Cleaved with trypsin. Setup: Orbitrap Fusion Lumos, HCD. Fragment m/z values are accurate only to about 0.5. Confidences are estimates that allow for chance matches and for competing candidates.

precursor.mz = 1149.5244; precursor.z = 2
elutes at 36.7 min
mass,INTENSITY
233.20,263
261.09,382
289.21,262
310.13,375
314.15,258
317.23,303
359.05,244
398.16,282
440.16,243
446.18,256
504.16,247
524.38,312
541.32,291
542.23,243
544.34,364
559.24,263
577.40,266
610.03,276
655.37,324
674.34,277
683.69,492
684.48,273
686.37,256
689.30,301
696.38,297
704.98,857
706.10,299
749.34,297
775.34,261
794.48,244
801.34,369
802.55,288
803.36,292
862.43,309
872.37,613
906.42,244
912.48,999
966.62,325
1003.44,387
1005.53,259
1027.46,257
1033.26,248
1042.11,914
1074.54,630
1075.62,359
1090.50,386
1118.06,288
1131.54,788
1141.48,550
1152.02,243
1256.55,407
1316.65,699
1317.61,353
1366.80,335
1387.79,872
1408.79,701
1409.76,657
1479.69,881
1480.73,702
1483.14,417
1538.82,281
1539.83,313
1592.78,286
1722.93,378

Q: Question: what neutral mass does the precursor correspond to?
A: First m/z − 1.00728, then × 2: 2297.034 Da.

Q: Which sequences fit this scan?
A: IFSNDELYNQAMAEQSFYK
Posterior probability: 99%

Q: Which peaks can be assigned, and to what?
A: 233.20 a2 | 261.09 b2 | 310.13 y2 | 440.16 y3-NH3 | 544.34 y4 | 559.24 b5-H2O | 577.40 b5 | 689.30 b6-NH3 | 801.34 y6 | 872.37 y7 | 1003.44 y8 | 1074.54 y9 | 1075.62 y9+i | 1141.48 precursor-NH3²⁺ | 1316.65 y11 | 1317.61 y11+i | 1479.69 y12 | 1480.73 y12+i | 1592.78 y13